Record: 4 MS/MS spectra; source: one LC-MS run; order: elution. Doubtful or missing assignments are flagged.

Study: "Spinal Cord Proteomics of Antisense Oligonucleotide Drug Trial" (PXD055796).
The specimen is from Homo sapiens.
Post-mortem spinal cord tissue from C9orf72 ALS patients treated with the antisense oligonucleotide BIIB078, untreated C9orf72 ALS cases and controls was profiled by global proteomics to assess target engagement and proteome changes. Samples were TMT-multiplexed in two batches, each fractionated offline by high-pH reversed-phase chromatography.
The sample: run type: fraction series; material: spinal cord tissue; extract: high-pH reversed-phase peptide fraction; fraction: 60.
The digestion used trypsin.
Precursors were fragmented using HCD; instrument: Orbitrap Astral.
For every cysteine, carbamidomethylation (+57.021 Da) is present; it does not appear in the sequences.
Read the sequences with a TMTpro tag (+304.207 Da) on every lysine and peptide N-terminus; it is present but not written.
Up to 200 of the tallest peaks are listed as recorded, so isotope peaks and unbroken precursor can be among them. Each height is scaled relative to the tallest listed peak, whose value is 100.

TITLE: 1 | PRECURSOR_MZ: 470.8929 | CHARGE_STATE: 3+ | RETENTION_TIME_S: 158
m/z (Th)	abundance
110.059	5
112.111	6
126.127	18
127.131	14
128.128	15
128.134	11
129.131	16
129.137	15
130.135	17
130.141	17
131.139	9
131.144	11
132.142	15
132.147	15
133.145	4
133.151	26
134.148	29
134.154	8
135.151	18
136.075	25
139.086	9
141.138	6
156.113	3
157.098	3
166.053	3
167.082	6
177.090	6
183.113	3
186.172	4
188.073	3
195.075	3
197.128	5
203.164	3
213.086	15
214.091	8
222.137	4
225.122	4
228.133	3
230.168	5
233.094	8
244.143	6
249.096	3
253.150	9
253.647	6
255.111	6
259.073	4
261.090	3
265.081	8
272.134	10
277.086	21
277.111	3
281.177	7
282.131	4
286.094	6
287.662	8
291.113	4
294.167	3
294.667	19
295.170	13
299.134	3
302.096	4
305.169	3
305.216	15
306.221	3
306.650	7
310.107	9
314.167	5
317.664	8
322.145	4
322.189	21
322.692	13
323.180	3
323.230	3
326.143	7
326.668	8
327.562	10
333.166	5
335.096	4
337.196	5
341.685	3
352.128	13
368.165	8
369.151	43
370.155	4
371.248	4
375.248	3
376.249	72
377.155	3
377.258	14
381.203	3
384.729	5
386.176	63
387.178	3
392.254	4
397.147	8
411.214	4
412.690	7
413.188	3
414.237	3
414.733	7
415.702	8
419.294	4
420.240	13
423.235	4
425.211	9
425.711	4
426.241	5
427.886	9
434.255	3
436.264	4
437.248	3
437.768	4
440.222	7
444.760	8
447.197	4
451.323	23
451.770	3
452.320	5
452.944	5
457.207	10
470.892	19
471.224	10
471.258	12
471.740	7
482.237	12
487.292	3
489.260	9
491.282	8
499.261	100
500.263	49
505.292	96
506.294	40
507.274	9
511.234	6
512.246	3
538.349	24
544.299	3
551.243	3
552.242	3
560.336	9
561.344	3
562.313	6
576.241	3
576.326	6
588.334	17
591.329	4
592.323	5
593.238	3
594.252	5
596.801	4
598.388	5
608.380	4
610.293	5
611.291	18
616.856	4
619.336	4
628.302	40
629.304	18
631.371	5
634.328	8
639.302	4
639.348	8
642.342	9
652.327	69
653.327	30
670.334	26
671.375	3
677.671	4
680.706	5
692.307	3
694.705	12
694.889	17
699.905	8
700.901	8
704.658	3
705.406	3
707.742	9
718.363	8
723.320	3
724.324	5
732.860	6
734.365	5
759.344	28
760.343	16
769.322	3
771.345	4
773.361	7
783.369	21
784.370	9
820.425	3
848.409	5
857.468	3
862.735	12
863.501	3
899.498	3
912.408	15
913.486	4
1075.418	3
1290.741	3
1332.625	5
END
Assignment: AEM[Oxidation]MELND[Dehydrated]R 85%
Monoisotopic mass: 1409.6604 Da; Precursor error: -2.5 ppm; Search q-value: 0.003; Observed mass: 1409.657 Da
Peak identities: 272.134 y2, 386.176 y3, 499.261 y4, 628.302 y5, 759.344 y6, 376.249 b1, 505.292 b2, 652.327 b3, 783.369 b4, 912.408 b5, 255.111 y2-NH3, 368.165 y3-H2O, 369.151 y3-NH3, 482.237 y4-NH3, 610.293 y5-H2O, 848.409 b5-CH4SO, 470.892 prec³⁺, 228.133 LN internal, 233.094 ME-CO internal, 259.073 EM[Oxidation]-H2O internal, 261.090 ME internal, 277.086 EM[Oxidation] internal, 305.216 intact tag, 126.127 reporter, 127.131 reporter, 128.128 reporter, 128.134 reporter, 129.131 reporter, 129.137 reporter, 130.135 reporter, 130.141 reporter, 131.139 reporter, 131.144 reporter, 132.142 reporter, 132.147 reporter, 133.145 reporter, 133.151 reporter, 134.148 reporter, 134.154 reporter, 135.151 reporter, 306.221 intact tag iso1, 370.155 y3-NH3 iso1, 387.178 y3 iso1, 471.224 prec³⁺ iso1, 500.263 y4 iso1, 506.294 b2 iso1, 629.304 y5 iso1, 653.327 b3 iso1, 760.343 y6 iso1, 784.370 b4 iso1

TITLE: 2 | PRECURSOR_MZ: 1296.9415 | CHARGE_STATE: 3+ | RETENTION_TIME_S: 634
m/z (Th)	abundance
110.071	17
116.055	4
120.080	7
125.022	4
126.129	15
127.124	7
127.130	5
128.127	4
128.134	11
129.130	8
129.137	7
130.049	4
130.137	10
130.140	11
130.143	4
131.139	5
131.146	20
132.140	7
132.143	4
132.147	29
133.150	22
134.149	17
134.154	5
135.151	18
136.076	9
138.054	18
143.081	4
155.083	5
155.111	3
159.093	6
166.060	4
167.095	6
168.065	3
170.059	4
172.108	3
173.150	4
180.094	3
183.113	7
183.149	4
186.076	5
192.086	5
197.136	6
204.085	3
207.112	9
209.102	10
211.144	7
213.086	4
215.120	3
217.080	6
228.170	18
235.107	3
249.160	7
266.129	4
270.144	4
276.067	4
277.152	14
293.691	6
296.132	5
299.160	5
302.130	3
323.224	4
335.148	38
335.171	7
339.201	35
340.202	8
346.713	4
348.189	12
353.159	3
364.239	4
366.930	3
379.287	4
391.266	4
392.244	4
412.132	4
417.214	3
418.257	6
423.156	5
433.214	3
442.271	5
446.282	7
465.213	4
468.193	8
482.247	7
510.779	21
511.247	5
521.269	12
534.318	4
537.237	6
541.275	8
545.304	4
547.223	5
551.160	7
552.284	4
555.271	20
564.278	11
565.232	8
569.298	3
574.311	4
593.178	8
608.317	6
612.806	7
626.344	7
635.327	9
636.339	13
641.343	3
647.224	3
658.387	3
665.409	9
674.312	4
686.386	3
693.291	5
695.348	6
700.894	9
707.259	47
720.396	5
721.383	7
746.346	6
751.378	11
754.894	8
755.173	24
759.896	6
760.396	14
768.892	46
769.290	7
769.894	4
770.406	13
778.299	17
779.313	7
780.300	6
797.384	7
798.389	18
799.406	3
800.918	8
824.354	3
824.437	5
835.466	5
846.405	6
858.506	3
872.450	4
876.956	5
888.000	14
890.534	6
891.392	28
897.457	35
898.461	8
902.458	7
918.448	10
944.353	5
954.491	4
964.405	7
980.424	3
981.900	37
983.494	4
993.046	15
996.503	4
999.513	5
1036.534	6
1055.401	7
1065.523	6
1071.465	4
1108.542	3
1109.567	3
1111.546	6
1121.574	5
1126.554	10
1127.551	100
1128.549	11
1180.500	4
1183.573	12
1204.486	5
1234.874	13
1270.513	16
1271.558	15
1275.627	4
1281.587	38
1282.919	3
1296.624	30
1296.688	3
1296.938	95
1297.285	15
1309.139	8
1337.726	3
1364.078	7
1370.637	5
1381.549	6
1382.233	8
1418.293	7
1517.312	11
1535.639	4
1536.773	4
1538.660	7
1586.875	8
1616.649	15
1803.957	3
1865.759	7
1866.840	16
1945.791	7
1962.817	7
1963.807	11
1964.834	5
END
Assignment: NSEYVTEPIQAYIIPSGDAHQSEYIAPCDCR as its M+1 isotope 90%
Monoisotopic mass: 3886.8103 Da; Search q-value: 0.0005; Observed mass: 3887.803 Da (M+1 peak)
Peak identities: 335.148 y2, 707.259 y5, 778.299 y6, 891.392 y7, 1270.513 y10, 1535.639 y12, 1865.759 y16, 1962.817 y17, 981.900 y17²⁺, 635.327 b3, 798.389 b4, 897.457 b5, 1127.551 b7, 1536.773 b11, 217.080 y3-NH3²⁺, 593.178 y4-NH3, 1381.549 y11-NH3, 1945.791 y17-NH3, 391.266 a1, 339.201 PIQ internal, 348.189 AYI internal, 565.232 PSGDAH internal, 686.386 PIQAYI internal, 110.071 H immonium, 136.076 Y immonium, 126.129 reporter, 127.124 reporter, 127.130 reporter, 128.127 reporter, 128.134 reporter, 129.130 reporter, 129.137 reporter, 130.137 reporter, 130.140 reporter, 130.143 reporter, 131.139 reporter, 131.146 reporter, 132.140 reporter, 132.143 reporter, 132.147 reporter, 133.150 reporter, 134.149 reporter, 134.154 reporter, 135.151 reporter, 340.202 PIQ internal iso1, 898.461 b5 iso1, 1128.549 b7 iso1, 1963.807 y17 iso1

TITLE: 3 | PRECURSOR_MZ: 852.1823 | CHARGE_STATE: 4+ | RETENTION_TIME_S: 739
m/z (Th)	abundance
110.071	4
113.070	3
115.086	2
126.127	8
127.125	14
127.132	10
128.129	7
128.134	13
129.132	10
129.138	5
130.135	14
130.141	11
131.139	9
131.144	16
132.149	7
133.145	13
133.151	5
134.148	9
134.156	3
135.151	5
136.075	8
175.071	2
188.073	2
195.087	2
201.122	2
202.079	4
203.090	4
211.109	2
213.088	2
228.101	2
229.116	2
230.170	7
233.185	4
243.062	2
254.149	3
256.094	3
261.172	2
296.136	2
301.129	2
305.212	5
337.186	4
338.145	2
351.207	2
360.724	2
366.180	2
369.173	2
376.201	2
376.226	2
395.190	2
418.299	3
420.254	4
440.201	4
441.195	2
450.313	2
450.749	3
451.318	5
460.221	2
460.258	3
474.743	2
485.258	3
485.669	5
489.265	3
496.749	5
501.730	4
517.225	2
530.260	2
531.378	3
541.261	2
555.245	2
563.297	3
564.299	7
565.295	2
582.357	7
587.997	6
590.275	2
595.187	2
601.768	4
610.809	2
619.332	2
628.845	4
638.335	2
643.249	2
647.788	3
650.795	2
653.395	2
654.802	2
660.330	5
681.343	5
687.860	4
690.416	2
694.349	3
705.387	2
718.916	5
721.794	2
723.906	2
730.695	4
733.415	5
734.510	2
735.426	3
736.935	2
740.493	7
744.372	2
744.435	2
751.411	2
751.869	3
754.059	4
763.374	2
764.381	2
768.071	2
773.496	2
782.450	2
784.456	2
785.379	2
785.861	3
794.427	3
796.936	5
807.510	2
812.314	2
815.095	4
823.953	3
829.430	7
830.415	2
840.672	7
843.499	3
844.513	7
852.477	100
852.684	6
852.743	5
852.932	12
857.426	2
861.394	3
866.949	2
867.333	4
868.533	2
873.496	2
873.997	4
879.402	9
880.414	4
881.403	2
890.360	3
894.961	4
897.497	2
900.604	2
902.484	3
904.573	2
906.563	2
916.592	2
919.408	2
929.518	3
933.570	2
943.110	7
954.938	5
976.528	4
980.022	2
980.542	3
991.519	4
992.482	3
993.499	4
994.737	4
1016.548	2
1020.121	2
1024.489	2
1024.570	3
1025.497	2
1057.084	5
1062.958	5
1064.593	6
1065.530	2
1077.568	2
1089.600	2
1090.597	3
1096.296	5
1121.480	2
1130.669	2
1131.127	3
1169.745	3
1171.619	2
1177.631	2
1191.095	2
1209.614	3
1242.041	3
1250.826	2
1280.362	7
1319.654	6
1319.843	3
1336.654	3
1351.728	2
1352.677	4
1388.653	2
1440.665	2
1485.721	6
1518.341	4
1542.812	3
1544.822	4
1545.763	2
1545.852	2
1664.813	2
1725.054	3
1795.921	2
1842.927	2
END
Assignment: unidentified
Observed mass: 3404.700 Da

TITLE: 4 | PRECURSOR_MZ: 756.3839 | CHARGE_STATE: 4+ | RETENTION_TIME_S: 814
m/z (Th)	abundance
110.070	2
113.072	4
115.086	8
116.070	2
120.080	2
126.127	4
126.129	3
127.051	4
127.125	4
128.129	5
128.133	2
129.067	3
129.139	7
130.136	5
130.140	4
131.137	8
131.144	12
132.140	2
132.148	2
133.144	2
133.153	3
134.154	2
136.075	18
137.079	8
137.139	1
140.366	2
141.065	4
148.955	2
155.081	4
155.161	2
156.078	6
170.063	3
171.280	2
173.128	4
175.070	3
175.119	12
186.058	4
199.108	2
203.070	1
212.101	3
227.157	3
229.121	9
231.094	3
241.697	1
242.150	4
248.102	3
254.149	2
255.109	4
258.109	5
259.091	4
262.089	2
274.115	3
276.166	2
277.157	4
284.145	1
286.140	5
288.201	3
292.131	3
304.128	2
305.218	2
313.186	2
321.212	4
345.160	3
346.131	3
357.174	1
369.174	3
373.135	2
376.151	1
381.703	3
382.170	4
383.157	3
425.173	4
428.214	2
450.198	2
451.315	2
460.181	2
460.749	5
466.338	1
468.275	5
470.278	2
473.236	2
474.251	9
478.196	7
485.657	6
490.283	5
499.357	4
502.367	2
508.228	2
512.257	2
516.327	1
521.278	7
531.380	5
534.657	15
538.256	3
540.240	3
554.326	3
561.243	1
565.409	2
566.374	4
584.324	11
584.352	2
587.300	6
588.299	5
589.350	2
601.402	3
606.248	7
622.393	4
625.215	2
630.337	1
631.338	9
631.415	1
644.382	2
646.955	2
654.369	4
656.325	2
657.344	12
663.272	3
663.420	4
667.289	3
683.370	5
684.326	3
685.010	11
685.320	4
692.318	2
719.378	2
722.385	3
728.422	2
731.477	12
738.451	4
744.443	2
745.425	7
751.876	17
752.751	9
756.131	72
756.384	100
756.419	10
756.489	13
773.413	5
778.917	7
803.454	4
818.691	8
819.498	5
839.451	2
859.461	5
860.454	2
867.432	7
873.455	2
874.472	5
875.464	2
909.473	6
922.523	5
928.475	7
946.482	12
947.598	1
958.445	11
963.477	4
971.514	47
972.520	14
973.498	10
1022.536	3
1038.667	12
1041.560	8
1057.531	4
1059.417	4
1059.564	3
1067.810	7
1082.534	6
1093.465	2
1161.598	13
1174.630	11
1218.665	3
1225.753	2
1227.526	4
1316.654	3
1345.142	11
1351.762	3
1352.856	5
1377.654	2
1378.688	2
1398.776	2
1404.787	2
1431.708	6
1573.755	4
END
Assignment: YYLDSLDRIGAADYQ[Deamidated]PTEQDILR as its M+2 isotope 80%; or YYLDSLDRIGAADYQPTEQDILR as its M+3 isotope 5%
The 1 Da shift has two readings: isotope or deamidation.
Observed mass: 3021.506 Da (M+2 peak)
Peak identities (first sequence): 175.119 y1, 288.201 y2, 773.413 y6, 971.514 y8, 468.275 b1, 631.338 b2, 946.482 b5, 1059.564 b6, 722.385 b9²⁺, 1082.534 y9-H2O, 928.475 b5-H2O, 1041.560 b6-H2O, 657.344 b8-NH3²⁺, 242.150 IGA internal, 258.109 AAD internal, 313.186 IGAA internal, 357.174 QDI internal, 373.135 EQD internal, 136.075 Y immonium, 126.127 reporter, 126.129 reporter, 127.125 reporter, 128.129 reporter, 128.133 reporter, 129.139 reporter, 130.136 reporter, 130.140 reporter, 131.137 reporter, 131.144 reporter, 132.140 reporter, 132.148 reporter, 133.144 reporter, 133.153 reporter, 134.154 reporter, 972.520 y8 iso1